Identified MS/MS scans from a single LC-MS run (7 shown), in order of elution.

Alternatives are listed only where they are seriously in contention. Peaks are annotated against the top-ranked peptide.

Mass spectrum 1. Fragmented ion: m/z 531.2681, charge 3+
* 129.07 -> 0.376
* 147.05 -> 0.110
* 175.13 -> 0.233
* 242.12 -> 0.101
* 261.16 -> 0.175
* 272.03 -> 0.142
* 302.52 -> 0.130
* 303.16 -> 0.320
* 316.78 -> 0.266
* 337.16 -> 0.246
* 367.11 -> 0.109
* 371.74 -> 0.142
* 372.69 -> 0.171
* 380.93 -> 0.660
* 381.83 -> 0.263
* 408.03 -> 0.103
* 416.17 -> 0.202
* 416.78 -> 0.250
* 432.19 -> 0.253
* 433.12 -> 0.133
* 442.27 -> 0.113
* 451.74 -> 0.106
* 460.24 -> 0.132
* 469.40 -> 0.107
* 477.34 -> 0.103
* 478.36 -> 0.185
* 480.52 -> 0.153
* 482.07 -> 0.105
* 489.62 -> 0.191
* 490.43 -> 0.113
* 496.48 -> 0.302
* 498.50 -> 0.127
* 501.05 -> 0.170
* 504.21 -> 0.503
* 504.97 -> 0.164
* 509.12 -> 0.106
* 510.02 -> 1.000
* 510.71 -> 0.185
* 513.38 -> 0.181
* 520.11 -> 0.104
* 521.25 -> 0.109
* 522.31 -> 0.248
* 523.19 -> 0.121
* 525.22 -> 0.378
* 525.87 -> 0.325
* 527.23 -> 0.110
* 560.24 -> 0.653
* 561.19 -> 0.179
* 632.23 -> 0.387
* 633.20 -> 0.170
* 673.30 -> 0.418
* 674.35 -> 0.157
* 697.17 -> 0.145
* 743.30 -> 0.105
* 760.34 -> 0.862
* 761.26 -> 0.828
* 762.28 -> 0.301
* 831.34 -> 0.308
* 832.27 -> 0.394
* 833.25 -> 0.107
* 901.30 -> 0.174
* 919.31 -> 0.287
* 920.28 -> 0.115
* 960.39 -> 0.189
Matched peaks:
m/z 175.13: y1 +R
m/z 303.16: y2 +K
m/z 432.19: y3 +E
m/z 560.24: y4 +Q
m/z 673.30: y5 +L
m/z 337.16: y5++
m/z 760.34: y6 +S
m/z 831.34: y7 +A
m/z 960.39: y8 +E
m/z 504.21: b4
m/z 632.23: b5 +Q
m/z 316.78: b5++
m/z 832.27: b7 +EA
m/z 416.78: b7++
m/z 919.31: b8 +S
m/z 460.24: b8++
m/z 901.30: b8-H2O
m/z 380.93: y6++ or b6++
m/z 416.17: y7++ or b3-NH3
m/z 743.30: b6-H2O or y6-NH3
m/z 525.22: precursor-H2O+++
m/z 561.19: y4 13C
m/z 633.20: b5 13C
m/z 674.35: y5 13C
m/z 833.25: b7 13C
m/z 920.28: b8 13C
Sequence: M[Oxidation]REAQEASLQEKR
Estimated confidence: almost certain

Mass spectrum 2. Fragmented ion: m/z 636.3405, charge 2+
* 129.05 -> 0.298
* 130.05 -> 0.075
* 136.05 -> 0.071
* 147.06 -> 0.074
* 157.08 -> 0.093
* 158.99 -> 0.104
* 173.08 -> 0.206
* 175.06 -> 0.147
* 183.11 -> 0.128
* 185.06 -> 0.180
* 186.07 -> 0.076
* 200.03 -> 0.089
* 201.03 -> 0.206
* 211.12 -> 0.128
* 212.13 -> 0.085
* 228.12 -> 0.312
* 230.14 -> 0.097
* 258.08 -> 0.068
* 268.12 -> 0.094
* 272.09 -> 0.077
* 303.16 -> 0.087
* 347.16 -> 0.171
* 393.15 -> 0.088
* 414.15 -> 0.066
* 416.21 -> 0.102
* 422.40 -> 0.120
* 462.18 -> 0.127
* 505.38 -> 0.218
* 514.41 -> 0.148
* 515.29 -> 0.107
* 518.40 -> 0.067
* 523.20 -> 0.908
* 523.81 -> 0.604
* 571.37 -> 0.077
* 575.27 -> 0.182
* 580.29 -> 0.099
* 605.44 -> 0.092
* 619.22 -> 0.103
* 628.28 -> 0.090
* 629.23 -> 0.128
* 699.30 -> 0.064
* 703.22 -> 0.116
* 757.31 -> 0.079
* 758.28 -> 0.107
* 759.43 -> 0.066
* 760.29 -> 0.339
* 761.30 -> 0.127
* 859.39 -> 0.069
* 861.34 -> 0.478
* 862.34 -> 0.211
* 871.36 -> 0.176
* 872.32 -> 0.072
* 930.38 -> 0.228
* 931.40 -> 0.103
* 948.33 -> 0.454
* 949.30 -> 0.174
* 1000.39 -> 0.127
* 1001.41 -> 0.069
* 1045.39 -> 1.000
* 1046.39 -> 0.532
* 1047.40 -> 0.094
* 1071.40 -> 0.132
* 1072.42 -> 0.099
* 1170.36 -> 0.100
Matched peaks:
m/z 175.06: y1 +R
m/z 303.16: y2 +Q
m/z 416.21: y3 +I
m/z 629.23: y5 +NV
m/z 871.36: y7 +NQ
m/z 1000.39: y8 +E
m/z 1071.40: y9 +A
m/z 201.03: b2 +SL
m/z 272.09: b3 +A
m/z 157.08: y1-H2O
m/z 183.11: b2-H2O
m/z 173.08: a2
m/z 872.32: y7 13C
m/z 1001.41: y8 13C
m/z 1072.42: y9 13C
Sequence: SLAENQNVIQR
Estimated confidence: highly likely

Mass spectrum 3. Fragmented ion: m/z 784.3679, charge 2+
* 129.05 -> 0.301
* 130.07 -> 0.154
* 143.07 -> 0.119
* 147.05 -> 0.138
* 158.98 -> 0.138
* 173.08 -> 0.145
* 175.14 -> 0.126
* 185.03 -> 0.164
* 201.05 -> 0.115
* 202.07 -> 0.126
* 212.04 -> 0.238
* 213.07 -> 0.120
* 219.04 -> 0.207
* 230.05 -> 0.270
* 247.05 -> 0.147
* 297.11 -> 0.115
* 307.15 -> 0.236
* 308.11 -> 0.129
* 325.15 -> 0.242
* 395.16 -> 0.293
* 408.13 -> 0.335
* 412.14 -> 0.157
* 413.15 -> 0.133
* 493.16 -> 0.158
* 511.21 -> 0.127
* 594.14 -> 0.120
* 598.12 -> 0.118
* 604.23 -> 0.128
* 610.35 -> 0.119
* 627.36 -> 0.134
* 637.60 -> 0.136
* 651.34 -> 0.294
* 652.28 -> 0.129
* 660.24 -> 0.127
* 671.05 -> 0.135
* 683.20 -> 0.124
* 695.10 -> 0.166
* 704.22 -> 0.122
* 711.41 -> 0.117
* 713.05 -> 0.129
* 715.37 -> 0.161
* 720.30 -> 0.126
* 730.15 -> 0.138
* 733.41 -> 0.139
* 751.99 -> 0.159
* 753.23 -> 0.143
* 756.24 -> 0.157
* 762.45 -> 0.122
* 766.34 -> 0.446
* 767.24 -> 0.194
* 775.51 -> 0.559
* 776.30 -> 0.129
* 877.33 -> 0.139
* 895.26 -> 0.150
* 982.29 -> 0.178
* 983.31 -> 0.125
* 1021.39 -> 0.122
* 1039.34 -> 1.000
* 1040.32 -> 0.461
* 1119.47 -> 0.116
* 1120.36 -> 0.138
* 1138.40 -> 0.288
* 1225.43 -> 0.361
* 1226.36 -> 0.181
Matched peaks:
m/z 147.05: y1 +K
m/z 307.15: y2 +C[Carbamidomethyl]
m/z 408.13: y3 +T
m/z 594.14: y5 +SV
m/z 651.34: y6 +G
m/z 766.34: y7 +D
m/z 895.26: y8 +E
m/z 982.29: y9 +S
m/z 1039.34: y10 +G
m/z 1138.40: y11 +V
m/z 1225.43: y12 +S
m/z 720.30: y14++ +TI
m/z 230.05: b2 +QT
m/z 129.05: y1-H2O
m/z 877.33: y8-H2O
m/z 1021.39: y10-H2O
m/z 212.04: b2-H2O
m/z 325.15: b3-H2O
m/z 412.14: b4-H2O
m/z 511.21: b5-H2O
m/z 202.07: a2
m/z 775.51: precursor-H2O++
m/z 652.28: y6 13C
m/z 767.24: y7 13C
m/z 983.31: y9 13C
m/z 1040.32: y10 13C
m/z 1226.36: y12 13C
Sequence: QTISVGSEDGSVTC[Carbamidomethyl]K
Estimated confidence: almost certain

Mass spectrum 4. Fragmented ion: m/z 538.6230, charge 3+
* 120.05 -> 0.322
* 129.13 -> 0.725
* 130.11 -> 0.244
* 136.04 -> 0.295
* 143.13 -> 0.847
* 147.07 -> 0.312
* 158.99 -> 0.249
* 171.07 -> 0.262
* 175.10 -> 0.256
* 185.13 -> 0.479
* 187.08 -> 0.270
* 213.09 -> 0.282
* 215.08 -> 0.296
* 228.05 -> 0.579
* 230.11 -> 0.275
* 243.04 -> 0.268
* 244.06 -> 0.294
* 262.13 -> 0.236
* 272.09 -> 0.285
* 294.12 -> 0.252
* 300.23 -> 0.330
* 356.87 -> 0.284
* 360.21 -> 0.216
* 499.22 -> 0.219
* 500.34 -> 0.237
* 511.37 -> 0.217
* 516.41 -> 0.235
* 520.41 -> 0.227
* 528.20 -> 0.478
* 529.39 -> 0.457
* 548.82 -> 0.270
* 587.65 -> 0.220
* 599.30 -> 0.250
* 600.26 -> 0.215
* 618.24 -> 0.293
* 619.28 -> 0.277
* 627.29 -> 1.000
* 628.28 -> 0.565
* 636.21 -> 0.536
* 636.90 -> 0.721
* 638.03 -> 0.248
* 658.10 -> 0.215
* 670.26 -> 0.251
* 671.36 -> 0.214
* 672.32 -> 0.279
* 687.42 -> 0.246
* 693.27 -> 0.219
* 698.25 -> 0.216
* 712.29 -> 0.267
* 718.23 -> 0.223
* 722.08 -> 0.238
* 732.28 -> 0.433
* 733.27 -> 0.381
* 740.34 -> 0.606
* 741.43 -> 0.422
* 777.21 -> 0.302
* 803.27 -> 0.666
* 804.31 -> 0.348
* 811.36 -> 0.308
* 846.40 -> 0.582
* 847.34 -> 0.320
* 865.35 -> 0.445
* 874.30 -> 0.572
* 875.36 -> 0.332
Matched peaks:
m/z 147.07: y1 +K
m/z 262.13: y2 +D
m/z 618.24: y5 +NEI
m/z 732.28: y6 +N
m/z 803.27: y7 +A
m/z 874.30: y8 +A
m/z 528.20: b4
m/z 627.29: b5 +V
m/z 740.34: b6 +L
m/z 811.36: b7 +A
m/z 499.22: b9++ +AN
m/z 244.06: y2-H2O
m/z 599.30: a5 or y11-H2O++
m/z 804.31: y7 13C
m/z 875.36: y8 13C
Sequence: LREEVLAANNEIDK
Estimated confidence: almost certain

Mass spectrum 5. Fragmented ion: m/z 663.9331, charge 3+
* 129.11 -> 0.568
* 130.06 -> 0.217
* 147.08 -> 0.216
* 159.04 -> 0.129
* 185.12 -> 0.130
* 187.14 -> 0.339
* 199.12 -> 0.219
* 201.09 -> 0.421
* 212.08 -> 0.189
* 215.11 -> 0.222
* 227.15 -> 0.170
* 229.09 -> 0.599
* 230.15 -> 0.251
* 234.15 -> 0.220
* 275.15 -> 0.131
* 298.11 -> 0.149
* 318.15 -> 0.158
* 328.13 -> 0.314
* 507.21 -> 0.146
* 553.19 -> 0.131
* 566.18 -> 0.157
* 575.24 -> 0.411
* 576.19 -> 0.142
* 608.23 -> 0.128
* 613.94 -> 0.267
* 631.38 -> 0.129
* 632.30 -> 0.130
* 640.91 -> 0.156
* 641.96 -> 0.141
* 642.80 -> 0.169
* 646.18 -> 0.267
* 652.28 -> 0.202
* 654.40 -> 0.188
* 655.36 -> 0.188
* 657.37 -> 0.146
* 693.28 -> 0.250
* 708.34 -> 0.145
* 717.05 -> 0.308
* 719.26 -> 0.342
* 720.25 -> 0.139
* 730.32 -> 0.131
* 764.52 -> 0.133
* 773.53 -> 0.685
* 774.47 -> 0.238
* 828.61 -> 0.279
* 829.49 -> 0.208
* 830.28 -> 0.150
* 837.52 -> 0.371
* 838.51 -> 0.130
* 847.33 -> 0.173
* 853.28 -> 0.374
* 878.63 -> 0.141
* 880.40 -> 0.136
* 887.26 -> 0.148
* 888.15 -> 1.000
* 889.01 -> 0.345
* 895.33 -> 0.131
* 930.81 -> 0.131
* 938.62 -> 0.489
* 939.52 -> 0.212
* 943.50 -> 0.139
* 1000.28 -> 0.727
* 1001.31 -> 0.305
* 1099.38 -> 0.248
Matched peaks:
m/z 147.08: y1 +K
m/z 234.15: y2 +S
m/z 575.24: y5 +PED
m/z 719.26: y7 +GS
m/z 847.33: y8 +Q
m/z 640.91: y12++
m/z 837.52: y15++ +C[Carbamidomethyl]YA
m/z 229.09: b2 +DL
m/z 708.34: b13++
m/z 129.11: y1-H2O
m/z 298.11: b3-H2O
m/z 201.09: a2
m/z 576.19: y5 13C
m/z 720.25: y7 13C
Sequence: DLSC[Carbamidomethyl]YAC[Carbamidomethyl]GSEQGSPEDSK
Estimated confidence: highly likely

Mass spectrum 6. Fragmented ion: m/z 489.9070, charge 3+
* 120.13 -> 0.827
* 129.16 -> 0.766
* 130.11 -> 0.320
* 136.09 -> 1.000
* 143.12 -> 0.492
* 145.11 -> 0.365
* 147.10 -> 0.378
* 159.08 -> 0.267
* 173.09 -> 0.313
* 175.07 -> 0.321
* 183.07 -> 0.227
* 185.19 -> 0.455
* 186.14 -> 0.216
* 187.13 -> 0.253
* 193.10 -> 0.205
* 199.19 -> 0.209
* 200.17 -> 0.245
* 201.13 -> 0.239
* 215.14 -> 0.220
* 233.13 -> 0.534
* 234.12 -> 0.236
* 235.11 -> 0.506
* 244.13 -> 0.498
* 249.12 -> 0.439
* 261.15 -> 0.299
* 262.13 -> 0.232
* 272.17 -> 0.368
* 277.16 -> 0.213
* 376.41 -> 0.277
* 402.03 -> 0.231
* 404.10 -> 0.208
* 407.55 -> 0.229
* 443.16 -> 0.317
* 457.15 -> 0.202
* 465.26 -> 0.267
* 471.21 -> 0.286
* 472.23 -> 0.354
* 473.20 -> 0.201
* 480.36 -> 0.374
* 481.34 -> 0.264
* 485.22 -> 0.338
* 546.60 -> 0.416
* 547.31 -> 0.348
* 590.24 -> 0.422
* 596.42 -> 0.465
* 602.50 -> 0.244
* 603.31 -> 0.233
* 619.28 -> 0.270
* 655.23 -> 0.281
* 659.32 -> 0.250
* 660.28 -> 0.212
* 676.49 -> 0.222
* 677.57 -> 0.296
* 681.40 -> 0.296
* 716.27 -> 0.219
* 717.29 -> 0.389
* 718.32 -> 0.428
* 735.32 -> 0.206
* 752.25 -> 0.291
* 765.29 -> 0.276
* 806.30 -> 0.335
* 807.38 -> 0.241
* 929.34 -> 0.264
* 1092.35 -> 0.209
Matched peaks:
m/z 175.07: y1 +R
m/z 272.17: y2 +P
m/z 443.16: y4 +GN
m/z 590.24: y5 +F
m/z 407.55: y7++ +SH
m/z 929.34: y8 +D
m/z 465.26: y8++
m/z 1092.35: y9 +Y
m/z 546.60: y9++
m/z 596.42: y10++ +V
m/z 277.16: b2 +IY
m/z 249.12: a2
m/z 120.13: imm F
m/z 136.09: imm Y
Sequence: IYVYDSHFGNPR
Estimated confidence: almost certain

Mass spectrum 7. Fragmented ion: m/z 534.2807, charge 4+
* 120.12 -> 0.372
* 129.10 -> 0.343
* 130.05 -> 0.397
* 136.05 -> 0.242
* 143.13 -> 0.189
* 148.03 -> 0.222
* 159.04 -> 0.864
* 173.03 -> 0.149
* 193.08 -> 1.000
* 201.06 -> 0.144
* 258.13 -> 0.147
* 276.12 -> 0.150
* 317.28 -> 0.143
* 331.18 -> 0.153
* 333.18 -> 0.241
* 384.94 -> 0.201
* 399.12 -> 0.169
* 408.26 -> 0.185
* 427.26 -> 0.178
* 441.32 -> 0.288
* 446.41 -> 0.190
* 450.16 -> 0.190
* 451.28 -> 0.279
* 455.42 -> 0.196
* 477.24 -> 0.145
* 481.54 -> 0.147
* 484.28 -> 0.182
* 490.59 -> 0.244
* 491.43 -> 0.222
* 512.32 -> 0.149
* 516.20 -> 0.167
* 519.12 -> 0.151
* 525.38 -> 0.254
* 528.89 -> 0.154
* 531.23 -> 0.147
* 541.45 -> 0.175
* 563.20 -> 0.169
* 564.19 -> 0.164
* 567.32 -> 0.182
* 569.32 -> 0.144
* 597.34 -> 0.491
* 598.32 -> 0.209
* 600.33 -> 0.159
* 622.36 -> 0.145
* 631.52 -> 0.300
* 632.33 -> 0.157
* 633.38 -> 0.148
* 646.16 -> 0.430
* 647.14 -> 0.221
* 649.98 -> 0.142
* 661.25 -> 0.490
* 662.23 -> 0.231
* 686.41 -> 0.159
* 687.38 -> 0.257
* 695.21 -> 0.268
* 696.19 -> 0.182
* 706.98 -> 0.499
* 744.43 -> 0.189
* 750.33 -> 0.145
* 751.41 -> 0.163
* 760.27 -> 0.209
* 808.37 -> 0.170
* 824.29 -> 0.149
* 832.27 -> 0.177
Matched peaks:
m/z 333.18: y3 +ASR
m/z 477.24: y5 +SG
m/z 661.25: y7 +PS
m/z 824.29: y8 +Y
m/z 567.32: y11++ +TAH
m/z 484.28: b4
m/z 597.34: b5 +I
m/z 744.43: b6 +F
m/z 631.52: y12++ or y17+++
m/z 120.12: imm F
m/z 136.05: imm Y
m/z 598.32: b5 13C
m/z 662.23: y7 13C
Sequence: LKELIFQETAHYPSSGASR
Estimated confidence: almost certain

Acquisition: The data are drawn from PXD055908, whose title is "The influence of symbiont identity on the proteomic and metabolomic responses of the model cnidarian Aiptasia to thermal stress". Species sampled: Exaiptasia diaphana. The sample: material: host tissue fraction (symbionts removed). Digestion of the proteins employed trypsin. Setup: Orbitrap Fusion Lumos, HCD. Fragment m/z values are accurate only to about 0.5.